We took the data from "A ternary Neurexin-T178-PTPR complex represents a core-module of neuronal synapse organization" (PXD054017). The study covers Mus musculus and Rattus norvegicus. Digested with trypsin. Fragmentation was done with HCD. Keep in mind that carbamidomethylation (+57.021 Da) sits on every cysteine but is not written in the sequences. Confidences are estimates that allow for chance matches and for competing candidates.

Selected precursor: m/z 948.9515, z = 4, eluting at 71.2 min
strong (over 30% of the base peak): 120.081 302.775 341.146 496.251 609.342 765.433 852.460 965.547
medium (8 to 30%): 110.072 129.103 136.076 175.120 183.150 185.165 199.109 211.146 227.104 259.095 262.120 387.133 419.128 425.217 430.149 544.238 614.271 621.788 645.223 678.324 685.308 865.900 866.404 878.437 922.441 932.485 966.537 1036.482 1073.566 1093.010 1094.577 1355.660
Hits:
1) IPPNFEVSHDFAINFDPENPECEEISGVIASYR 0.90
PTMs: only the fixed ones
Error: +9.4 ppm
Matched intensity: 64%
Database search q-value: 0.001
Matched peaks:
110.072 imm(H)
120.081 imm(F)
136.076 imm(Y)
175.120 y1
183.150 a2
199.109 int. PE-CO
211.146 b2
227.104 int. PE
259.095 int. EE
262.120 int. NF
341.146 int. PEN
387.133 int. PEC
419.128 int. ECE
425.217 y3
496.251 y4
609.342 y5
645.223 int. PECEE
765.433 y7
852.460 y8
922.441 b16++
965.547 y9
1094.577 y10